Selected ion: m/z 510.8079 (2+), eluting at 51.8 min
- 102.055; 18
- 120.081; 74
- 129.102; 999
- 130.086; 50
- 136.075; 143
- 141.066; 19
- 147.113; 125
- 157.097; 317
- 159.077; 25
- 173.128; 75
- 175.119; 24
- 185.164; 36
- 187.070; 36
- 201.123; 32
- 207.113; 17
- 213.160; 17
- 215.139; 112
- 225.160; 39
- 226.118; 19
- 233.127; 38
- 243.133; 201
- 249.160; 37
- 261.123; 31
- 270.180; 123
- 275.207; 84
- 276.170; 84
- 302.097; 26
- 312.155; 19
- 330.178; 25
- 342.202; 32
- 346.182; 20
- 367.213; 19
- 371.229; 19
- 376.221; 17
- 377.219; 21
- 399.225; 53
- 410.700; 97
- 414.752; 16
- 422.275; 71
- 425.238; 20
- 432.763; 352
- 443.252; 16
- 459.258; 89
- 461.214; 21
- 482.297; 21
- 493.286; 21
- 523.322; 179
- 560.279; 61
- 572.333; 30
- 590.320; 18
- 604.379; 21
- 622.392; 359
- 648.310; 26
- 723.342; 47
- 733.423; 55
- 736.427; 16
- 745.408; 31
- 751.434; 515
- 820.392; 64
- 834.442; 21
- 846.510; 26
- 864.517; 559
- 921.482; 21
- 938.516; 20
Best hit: GVLEVTFKK
Probability: 99%
Formula: C48H81N11O13
Precursor error: -0.3 ppm
Cleavages seen: 8 of 8
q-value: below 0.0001
Order not fixed by the main ion series: none
Interpreted peaks:
102.06	imm. E
120.08	imm. F
129.10	a2
130.09	y1-NH3
147.11	y1
157.10	b2
173.13	int VT-CO
185.16	int VL-CO
201.12	int VT
213.16	int VL
215.14	int LE-CO
243.13	int LE
270.18	b3
275.21	y2
276.17	int FK
342.20	int VLE
367.21	y6-H2O 2+
371.23	a4
376.22	y6 2+
377.22	int TFK
399.23	b4
422.28	y3
432.76	y7 2+
443.25	int LEVT
482.30	y8 2+
523.32	y4
604.38	y5-H2O
622.39	y5
733.42	y6-H2O
751.43	y6
846.51	y7-H2O
864.52	y7

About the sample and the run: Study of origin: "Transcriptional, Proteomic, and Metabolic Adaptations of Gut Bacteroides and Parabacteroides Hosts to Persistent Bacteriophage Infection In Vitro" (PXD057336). Proteins were digested with trypsin. Acquisition details: instrument Orbitrap Exploris 480, fragmentation HCD.